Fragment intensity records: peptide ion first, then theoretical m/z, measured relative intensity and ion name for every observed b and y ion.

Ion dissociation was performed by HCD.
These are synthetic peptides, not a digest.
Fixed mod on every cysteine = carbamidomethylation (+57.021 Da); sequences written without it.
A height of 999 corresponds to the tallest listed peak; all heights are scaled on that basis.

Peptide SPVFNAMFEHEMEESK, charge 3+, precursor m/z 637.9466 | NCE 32
147.11 235 y1
185.09 918 b2
234.14 754 y2
284.16 449 b3
363.19 163 y3
431.23 61 b4
445.19 143 y7++
492.23 102 y4
509.71 61 y8++
583.25 214 y9++
616.31 51 b6
623.27 265 y5
645.28 51 b11++
648.77 265 y10++
684.28 367 y11++
741.31 500 y12++
752.31 306 y6
814.84 999 y13++
864.37 377 y14++
889.37 459 y7
912.90 31 y15++
1018.41 275 y8
1165.48 500 y9
1296.52 224 y10
1367.56 153 y11
1481.60 71 y12

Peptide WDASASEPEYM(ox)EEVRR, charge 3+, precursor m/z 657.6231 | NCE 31
175.12 80 y1
302.11 300 b2
373.15 90 b3
430.29 30 y3
499.74 50 y7++
559.33 10 y4
612.79 509 y9++
677.31 120 y10++
720.82 480 y11++
756.34 390 y12++
799.86 709 y13++
835.38 999 y14++
892.89 669 y15++

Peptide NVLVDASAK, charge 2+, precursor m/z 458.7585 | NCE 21
214.12 420 b2
327.20 110 b3
352.20 20 y7++
376.22 30 y4
401.74 20 y8++
426.27 10 b4
491.25 80 y5
590.31 280 y6
703.40 999 y7

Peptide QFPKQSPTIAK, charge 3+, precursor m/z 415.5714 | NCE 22
147.11 100 y1
218.15 80 y2
265.17 230 y5++
276.13 80 b2
308.69 60 y6++
331.23 70 y3
372.72 30 y7++
432.28 130 y4
436.76 80 y8++
485.29 999 y9++
501.28 30 b4
529.33 390 y5
549.80 50 b10++
558.82 80 y10++
616.37 200 y6
744.43 90 y7

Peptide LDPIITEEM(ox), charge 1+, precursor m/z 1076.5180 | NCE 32
166.05 350 y1
295.10 440 y2
326.17 999 b3
439.26 849 b4
525.19 440 y4
552.34 420 b5
638.27 220 y5
653.39 230 b6
848.41 250 y7